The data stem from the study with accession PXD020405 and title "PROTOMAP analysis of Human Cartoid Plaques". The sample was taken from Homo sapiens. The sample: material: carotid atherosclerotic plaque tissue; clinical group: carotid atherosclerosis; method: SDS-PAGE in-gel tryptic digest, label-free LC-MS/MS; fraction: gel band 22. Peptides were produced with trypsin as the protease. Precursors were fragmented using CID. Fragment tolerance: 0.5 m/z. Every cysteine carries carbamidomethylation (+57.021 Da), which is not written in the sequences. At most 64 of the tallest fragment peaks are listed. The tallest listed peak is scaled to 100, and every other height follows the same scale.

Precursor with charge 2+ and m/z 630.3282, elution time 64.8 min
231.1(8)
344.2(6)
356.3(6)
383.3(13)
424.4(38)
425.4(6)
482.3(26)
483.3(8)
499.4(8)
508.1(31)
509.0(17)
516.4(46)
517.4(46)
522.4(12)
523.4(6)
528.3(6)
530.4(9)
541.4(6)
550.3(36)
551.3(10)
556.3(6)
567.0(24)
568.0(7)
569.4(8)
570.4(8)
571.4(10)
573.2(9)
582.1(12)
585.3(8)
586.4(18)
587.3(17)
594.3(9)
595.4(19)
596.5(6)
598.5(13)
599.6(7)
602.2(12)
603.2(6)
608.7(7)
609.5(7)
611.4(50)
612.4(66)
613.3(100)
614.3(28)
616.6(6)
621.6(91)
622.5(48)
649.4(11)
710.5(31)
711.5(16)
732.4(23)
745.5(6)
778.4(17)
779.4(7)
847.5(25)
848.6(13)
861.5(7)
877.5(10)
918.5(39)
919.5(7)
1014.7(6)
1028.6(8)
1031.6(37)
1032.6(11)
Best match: (+27.99)-VVGEHVEVHAR
Confidence in the match: favoured
Observed mass: 1258.642 Da
Marked peaks:
383.3  y3
424.4  y7 2+
482.3  y4
483.3  y4 isotope
508.1  b9 2+
517.4  y9 2+
550.3  b5
551.3  b5 isotope
567.0  y10 2+
594.3  y5-NH3
611.4  y5
621.6  parent-H2O 2+
649.4  b6
710.5  y6
711.5  y6 isotope
778.4  b7
779.4  b7 isotope
847.5  y7
848.6  y7 isotope
877.5  b8
1014.7  b9